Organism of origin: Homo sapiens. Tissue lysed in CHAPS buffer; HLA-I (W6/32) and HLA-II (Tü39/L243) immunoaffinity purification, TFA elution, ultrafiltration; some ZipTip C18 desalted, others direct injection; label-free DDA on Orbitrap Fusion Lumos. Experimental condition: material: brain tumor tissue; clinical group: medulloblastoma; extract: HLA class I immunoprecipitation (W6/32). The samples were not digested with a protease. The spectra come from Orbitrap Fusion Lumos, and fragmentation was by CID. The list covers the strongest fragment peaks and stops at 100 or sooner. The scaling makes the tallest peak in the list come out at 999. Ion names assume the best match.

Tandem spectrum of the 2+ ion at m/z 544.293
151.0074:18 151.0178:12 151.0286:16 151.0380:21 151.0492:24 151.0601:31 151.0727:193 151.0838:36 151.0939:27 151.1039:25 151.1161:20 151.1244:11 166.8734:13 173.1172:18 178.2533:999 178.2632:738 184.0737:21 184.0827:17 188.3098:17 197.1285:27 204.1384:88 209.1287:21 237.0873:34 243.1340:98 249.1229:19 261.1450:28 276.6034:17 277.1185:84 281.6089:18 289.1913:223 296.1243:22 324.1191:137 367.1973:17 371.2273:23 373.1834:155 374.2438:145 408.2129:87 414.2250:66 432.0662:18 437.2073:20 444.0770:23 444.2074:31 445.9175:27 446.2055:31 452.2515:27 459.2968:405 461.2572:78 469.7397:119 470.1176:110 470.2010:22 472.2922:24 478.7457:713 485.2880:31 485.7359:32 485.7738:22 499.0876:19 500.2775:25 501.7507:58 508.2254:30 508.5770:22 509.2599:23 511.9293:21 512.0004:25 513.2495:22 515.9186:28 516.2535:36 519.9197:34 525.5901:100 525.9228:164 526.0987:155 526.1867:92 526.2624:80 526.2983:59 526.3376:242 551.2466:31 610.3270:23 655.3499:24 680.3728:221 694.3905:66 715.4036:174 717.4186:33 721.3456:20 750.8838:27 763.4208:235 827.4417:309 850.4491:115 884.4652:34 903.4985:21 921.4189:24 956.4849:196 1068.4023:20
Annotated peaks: 243.1340 = y2-H2O | 261.1450 = y2 | 373.1834 = b3 | 408.2129 = y3 | 414.2250 = b7 2+ | 469.7397 = b8-H2O 2+ | 478.7457 = b8 2+ | 680.3728 = b6 | 715.4036 = y6 | 827.4417 = b7 | 956.4849 = b8
Top hit: SERPPIFEI (prob. 0.90)
Elemental formula: C50H78N12O15
Backbone bonds with an ion: 4 of 8
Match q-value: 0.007
Protein's organism: Homo sapiens
Precursor neutral mass: 1086.571 Da